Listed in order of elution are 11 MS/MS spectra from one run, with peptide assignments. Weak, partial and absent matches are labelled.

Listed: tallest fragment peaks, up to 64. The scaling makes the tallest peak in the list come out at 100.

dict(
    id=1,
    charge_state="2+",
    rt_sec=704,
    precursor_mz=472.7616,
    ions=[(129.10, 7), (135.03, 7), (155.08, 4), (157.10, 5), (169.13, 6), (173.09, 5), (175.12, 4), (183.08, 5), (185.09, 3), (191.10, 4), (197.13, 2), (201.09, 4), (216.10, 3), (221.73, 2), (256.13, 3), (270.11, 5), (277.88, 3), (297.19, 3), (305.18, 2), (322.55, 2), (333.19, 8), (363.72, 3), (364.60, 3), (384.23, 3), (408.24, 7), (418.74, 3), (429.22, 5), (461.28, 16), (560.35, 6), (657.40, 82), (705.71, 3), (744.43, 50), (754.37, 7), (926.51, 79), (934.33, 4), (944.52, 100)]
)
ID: EASPVKASR (prob. 99%)
Fragment assignments:
internal-SP-CO 157.10
internal-PV-CO 169.13
a(2) 173.09
y(1) 175.12
b(2)-H2O 183.08
internal-SP 185.09
internal-PV 197.13
b(2) 201.09
internal-ASP 256.13
b(3)-H2O 270.11
y(3) 333.19
y(7)-H2O 2+ 363.72
y(8) 2+ 408.24
y(4) 461.28
y(5) 560.35
y(6) 657.40
y(7) 744.43
precursor 944.52

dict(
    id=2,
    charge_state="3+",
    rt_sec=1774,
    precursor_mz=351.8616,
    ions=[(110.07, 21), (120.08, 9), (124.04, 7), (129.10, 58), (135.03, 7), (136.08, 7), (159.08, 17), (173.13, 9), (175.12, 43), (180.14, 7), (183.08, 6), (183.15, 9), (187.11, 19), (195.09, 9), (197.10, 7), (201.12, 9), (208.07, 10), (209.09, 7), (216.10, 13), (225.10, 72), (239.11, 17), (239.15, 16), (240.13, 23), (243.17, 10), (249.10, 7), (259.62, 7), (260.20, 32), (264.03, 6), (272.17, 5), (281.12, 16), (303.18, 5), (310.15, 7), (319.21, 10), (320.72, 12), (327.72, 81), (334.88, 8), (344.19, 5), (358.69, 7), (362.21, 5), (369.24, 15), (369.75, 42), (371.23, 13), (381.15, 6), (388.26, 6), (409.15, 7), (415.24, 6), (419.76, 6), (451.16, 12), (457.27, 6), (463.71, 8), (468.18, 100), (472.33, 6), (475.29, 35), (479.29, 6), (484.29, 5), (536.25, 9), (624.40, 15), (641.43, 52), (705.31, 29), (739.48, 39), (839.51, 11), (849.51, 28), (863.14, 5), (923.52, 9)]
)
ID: SHLEGELLR (prob. 45%); or another sequence or form (prob. 55%)
Fragment assignments:
immonium H 110.07
y(1) 175.12
a(2) 197.10
b(2) 225.10
y(6) 2+ 358.69
y(7) 2+ 415.24

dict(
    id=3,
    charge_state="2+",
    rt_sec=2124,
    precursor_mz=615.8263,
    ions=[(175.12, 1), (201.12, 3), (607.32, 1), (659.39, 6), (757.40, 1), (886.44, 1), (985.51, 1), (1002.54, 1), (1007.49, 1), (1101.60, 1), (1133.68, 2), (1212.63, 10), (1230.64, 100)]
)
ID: EVVEDSLRQR (prob. 90%)
Fragment assignments:
y(1) 175.12
a(2) 201.12
precursor-NH3 2+ 607.32
y(5) 659.39
y(6)-NH3 757.40
y(7)-NH3 886.44
y(8)-NH3 985.51
y(8) 1002.54
y(9) 1101.60
precursor 1230.64

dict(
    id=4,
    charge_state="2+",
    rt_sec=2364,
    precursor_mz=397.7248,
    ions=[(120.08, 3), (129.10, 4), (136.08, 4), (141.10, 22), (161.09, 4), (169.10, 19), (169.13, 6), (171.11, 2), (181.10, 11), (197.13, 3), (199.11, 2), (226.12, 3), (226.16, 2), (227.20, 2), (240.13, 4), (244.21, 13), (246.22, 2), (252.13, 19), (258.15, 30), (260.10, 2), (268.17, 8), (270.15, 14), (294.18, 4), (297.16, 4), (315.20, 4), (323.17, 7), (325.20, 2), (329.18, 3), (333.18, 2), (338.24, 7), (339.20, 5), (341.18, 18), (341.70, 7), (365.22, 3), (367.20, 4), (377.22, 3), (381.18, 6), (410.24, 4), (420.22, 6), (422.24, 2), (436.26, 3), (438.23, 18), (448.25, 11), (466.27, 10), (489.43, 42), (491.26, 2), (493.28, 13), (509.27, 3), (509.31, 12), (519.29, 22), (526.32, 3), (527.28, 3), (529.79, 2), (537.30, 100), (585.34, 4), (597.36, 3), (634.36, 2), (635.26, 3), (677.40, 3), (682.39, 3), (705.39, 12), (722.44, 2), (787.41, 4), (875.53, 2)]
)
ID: APVPTAPAA (prob. 99%)
Fragment assignments:
a(2) 141.10
y(2) 161.09
b(2) 169.10
internal-PV-CO 169.13
internal-PT-CO 171.11
internal-PT-H2O 181.10
internal-PV 197.13
internal-PT 199.11
y(3)-H2O 240.13
internal-PTA-H2O 252.13
y(3) 258.15
b(3) 268.17
internal-PTA 270.15
internal-PVP 294.18
y(4) 329.18
internal-TAPA 341.18
b(4) 365.22
internal-PTAP 367.20
internal-PTAPA 438.23
b(5)-H2O 448.25
b(5) 466.27
y(6)-H2O 509.27
a(6) 509.31
b(6)-H2O 519.29
y(6) 527.28
b(6) 537.30
b(7) 634.36
a(8) 677.40
b(8) 705.39

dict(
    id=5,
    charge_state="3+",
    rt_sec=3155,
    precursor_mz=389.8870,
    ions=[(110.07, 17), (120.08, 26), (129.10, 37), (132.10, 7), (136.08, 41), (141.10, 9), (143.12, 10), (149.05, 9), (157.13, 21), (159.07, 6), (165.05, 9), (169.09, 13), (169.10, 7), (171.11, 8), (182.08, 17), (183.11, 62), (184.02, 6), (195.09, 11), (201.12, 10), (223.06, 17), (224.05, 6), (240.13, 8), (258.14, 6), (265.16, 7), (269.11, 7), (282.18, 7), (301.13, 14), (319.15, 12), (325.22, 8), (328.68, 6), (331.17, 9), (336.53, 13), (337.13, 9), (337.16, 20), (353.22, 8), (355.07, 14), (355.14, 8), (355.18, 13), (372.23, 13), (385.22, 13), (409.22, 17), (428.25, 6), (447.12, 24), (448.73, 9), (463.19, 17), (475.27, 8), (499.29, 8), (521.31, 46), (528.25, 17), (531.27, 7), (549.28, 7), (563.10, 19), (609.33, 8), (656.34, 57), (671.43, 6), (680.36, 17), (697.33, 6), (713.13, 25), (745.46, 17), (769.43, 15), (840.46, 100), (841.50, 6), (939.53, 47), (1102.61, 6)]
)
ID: EVVAIKKMSY (prob. 99%)
Fragment assignments:
immonium Y 136.08
y(1) 182.08
a(2) 201.12
y(2) 269.11
y(5) 2+ 328.68
y(6) 2+ 385.22
internal-KKMS 475.27
y(4) 528.25
y(5) 656.34
y(6) 769.43
y(7) 840.46
y(8) 939.53

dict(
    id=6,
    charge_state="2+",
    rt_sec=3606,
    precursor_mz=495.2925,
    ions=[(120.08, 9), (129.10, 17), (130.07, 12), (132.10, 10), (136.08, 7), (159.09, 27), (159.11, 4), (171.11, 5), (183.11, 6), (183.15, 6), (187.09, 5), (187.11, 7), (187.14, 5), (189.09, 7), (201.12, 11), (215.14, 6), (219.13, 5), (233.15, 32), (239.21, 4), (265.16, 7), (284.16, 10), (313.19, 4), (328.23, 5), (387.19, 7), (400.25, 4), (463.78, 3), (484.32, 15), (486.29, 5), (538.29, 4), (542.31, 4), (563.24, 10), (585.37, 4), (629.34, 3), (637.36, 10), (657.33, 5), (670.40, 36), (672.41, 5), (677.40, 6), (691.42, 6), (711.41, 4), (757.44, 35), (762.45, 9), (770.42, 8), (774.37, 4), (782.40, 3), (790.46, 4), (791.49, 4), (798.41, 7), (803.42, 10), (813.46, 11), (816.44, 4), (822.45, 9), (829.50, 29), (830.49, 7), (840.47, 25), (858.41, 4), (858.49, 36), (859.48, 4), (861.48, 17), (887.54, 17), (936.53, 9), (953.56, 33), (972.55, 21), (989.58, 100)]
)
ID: KAKGVWSTL (prob. 99%)
Fragment assignments:
y(1) 132.10
immonium W 159.09
b(2)-NH3 183.11
y(2)-H2O 215.14
y(2) 233.15
b(3) 328.23
b(5) 484.32
precursor-H2O 2+ 486.29
b(6) 670.40
b(7) 757.44
a(8) 830.49
b(8)-H2O 840.47
b(8) 858.49
y(8) 861.48
precursor 989.58

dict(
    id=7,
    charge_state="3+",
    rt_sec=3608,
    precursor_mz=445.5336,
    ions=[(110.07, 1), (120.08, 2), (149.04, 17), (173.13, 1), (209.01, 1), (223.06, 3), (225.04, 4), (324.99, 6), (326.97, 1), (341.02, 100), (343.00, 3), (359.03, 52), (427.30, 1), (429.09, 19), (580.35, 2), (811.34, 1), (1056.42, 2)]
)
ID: HHDFHHMNFI (prob. 60%); or another sequence or form (prob. 40%)
Fragment assignments:
immonium H 110.07
immonium F 120.08
b(6) 811.34
b(8) 1056.42

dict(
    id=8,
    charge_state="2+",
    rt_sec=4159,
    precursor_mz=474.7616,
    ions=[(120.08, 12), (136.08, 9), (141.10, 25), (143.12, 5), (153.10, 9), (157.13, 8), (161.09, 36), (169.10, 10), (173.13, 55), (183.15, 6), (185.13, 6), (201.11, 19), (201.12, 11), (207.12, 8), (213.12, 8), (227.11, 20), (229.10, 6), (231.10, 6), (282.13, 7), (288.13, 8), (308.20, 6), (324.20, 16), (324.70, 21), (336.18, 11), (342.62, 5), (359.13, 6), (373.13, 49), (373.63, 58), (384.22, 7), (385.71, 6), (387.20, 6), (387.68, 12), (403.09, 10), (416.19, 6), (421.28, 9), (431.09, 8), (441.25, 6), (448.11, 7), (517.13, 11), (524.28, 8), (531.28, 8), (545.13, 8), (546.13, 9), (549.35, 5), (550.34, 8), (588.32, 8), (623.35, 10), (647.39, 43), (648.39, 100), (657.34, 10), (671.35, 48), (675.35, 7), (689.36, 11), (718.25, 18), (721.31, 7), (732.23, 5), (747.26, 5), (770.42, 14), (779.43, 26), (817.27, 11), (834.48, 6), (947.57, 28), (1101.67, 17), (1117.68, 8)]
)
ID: IAAQGFTVAA (prob. 99%)
Fragment assignments:
immonium F 120.08
a(2) 157.13
y(2) 161.09
b(2) 185.13
b(4) 384.22
b(5) 441.25
b(6) 588.32
b(7)-H2O 671.35
y(7)-H2O 675.35
b(7) 689.36
b(8)-H2O 770.42

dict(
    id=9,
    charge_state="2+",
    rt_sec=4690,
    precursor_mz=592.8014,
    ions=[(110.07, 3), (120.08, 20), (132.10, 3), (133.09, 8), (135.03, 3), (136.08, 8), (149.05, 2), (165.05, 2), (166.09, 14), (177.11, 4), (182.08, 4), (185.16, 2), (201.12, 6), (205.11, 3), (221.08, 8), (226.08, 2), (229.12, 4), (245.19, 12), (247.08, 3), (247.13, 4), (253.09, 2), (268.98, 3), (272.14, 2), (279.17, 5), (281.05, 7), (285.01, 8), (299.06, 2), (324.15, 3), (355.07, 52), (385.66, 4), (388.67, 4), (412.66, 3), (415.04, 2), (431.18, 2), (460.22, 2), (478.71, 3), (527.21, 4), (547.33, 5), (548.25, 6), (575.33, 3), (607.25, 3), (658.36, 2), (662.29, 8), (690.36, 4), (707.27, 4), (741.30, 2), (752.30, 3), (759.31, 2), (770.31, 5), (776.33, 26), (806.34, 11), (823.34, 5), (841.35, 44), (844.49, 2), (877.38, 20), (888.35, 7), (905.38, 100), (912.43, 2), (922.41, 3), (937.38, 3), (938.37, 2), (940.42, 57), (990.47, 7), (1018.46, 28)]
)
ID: EHDPQYAVIL (prob. 99%)
Fragment assignments:
immonium H 110.07
y(1) 132.10
immonium Y 136.08
y(2) 245.19
b(6) 2+ 385.66
b(7)-NH3 2+ 412.66
internal-PQYA 460.22
b(5) 607.25
b(6)-H2O 752.30
b(6) 770.31
b(7)-H2O 823.34
b(7) 841.35
a(8) 912.43
b(8)-H2O 922.41
b(8) 940.42

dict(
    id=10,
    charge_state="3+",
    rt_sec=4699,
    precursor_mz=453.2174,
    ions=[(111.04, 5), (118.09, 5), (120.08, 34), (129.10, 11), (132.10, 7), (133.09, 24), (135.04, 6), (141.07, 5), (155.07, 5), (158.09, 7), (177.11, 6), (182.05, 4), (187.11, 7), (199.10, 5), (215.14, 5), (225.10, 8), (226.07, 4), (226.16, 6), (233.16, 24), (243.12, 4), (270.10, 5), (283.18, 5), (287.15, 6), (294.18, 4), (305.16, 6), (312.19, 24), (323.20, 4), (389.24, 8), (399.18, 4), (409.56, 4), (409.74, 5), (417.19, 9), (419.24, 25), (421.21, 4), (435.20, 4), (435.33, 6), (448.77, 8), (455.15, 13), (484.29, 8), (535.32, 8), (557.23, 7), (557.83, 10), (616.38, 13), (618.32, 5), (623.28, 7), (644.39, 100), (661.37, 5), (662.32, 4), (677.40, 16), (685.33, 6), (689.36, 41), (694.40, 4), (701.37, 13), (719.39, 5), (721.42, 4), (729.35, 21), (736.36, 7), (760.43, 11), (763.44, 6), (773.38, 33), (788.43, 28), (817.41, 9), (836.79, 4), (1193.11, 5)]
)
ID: SHDDPEFRELL (prob. 99%)
Fragment assignments:
immonium F 120.08
y(1) 132.10
b(2) 225.10
b(4) 455.15
b(9) 2+ 557.23
y(5) 677.40
y(6)-H2O 788.43

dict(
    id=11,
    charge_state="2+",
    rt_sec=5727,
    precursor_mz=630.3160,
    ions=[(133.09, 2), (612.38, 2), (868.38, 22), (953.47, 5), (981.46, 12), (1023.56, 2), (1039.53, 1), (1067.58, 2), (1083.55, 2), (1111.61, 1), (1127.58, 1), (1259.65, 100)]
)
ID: FHDHALM(+15.99)IIF (prob. 60%); or another sequence or form (prob. 40%)
Fragment assignments:
b(7) 868.38
a(8) 953.47
b(8) 981.46

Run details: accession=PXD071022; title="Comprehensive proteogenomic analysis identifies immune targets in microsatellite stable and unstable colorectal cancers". The sample originates from Homo sapiens. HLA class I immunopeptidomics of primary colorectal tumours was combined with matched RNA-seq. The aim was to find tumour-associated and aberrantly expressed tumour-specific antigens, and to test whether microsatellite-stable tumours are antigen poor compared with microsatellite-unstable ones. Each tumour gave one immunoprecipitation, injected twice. Conditions of this sample: material: primary tumor tissue (colon); clinical group: colorectal adenocarcinoma; extract: HLA class I peptides (W6/32 immunoprecipitation). Protease: none. Note that the instrument was Orbitrap Ascend.